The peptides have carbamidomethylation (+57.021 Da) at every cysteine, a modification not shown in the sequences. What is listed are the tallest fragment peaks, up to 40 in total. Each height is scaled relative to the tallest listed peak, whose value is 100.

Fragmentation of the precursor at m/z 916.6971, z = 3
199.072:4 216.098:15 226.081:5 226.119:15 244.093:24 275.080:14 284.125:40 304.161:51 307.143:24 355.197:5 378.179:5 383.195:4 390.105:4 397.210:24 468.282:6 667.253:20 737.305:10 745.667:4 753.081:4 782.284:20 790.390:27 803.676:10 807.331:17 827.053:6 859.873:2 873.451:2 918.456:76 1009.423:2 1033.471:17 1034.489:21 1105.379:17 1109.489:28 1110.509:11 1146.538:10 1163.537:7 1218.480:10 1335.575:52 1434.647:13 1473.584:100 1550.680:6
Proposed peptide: NEDCNVWDNKPGTLCYDCEACK [0.90]
Molecular formula: C111H166N32O42S4
Theoretical neutral mass: 2747.0720 Da
Precursor mass error: -0.9 ppm
Share of listed intensity explained: 34%
Neutral mass: 2747.069 Da
Assigned peaks: y12 1473.584; y2 307.143; b2 244.093; y5 667.253; y6 782.284; y8 1105.379; a2 216.098; y9 1218.480; y12++ 737.305; b2-H2O 226.081; y3 378.179

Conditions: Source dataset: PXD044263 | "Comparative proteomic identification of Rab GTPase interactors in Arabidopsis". The sample material stems from Arabidopsis thaliana. The sample: strain: Col-0; material: roots; treatment: naphthyl acetic acid; dose: 5 µM; time: 3 days after treatment (17 days growth); medium: 0.3x Murashige and Skoog, 1% sucrose, liquid; extract: anti-GFP co-immunoprecipitation of crosslinked microsomes. Digestion enzyme: trypsin. The measurements were made on Q Exactive.